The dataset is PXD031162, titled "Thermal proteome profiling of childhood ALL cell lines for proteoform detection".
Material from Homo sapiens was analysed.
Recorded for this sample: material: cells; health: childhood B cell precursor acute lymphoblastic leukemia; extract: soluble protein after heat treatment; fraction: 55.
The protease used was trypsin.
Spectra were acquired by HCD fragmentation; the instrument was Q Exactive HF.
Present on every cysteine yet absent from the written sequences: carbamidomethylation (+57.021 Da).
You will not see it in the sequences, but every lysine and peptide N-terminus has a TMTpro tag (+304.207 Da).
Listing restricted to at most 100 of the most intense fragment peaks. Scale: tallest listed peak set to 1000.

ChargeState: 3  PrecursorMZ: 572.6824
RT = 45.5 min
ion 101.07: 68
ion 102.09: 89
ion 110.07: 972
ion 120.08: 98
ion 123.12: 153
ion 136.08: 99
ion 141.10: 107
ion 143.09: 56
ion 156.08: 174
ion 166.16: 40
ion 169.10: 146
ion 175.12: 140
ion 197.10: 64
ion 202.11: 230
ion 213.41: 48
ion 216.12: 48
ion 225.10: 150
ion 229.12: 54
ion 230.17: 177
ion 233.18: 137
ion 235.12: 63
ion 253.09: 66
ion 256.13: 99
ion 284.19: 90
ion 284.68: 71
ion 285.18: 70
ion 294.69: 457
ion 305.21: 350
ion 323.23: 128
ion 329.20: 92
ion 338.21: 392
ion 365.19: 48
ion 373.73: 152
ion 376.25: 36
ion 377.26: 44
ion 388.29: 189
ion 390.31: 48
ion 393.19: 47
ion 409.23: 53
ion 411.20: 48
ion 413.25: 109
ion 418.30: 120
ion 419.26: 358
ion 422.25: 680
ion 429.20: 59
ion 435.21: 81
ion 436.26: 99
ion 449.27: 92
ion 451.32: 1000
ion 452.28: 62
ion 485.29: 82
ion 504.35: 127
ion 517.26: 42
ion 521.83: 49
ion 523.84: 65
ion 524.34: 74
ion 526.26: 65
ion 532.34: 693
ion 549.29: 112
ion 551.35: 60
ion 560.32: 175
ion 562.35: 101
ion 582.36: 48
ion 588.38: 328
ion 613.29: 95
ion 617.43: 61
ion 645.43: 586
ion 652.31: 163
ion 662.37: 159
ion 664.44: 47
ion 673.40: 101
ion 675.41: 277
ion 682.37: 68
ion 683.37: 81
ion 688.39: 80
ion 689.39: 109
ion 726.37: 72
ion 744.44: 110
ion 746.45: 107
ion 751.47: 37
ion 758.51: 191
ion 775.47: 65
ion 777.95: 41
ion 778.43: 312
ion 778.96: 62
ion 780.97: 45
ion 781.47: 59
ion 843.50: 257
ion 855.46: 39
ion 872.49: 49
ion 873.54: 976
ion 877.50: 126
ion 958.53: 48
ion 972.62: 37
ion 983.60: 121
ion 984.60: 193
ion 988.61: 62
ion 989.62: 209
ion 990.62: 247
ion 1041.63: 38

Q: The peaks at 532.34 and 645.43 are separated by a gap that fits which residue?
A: The residue matching the gap of 113.09 is leucine or isoleucine (L/I), residue mass 113.08.

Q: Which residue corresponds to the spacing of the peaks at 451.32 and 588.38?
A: The two peaks differ by 137.06; this matches histidine (H), residue mass 137.06.

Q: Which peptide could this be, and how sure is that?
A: NLLLDPASHK
Estimated confidence: confident
Also possible: none

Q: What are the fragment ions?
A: y(1) 451.32; y(2) 588.38; y(2)^2+ 294.69; y(3) 675.41; y(3)^2+ 338.21; y(4) 746.45; y(4)^2+ 373.73; y(5) 843.50; y(5)^2+ 422.25; y(6) 958.53; b(1) 419.26; b(2) 532.34; b(3) 645.43; b(4) 758.51; b(5) 873.54; b(7) 1041.63; y(3)-18^2+ 329.20; y(5)-18^2+ 413.25; a(2) 504.35; a(3) 617.43; internal PA-28 141.10; internal PA 169.10; internal SH-28 197.10; internal SH 225.10; internal LD 229.12; internal PAS 256.13; internal PASH 393.19; immonium H 110.07; tag ion 305.21